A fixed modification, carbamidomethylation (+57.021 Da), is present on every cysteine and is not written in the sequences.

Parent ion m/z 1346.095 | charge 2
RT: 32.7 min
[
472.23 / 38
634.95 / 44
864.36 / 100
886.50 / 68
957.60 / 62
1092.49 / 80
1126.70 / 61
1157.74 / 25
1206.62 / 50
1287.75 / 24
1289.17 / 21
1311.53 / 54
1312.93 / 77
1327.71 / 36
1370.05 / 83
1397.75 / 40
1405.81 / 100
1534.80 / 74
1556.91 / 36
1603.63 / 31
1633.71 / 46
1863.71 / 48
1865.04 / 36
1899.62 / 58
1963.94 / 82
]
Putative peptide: AEM(+15.99)AAAPAVETVEAEIVEDDQDDEK (confidence 90%)
PTMs: oxidation on M3
Theoretical neutral mass: 2690.1753 Da
Matched intensity: 42%
Cleavages seen: 7 of 24
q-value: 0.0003
Order not fixed by the main ion series: A1-V9, A14-I16, V17-E18, D19-K25
Peaks accounted for: 472.23: b(5)-H2O+ | 864.36: y(7)+ | 957.60: b(10)+ | 1092.49: y(9)+ | 1157.74: b(12)+ | 1405.81: y(12)+ | 1534.80: y(13)+ | 1633.71: y(14)+ | 1863.71: y(16)+

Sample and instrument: Material from Eubacterium limosum was analysed. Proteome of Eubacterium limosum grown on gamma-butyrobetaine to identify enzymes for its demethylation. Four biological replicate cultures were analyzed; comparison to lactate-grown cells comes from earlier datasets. Experimental condition: strain: ATCC 8486; genome: CP019962.1; material: cells; treatment: gamma-butyrobetaine as growth substrate; dose: 50 mM; medium: defined anaerobic low salt medium. Enzyme used for proteolysis: trypsin. Instrument | Orbitrap Fusion. MS2 resolution: low (0.5 m/z tolerance).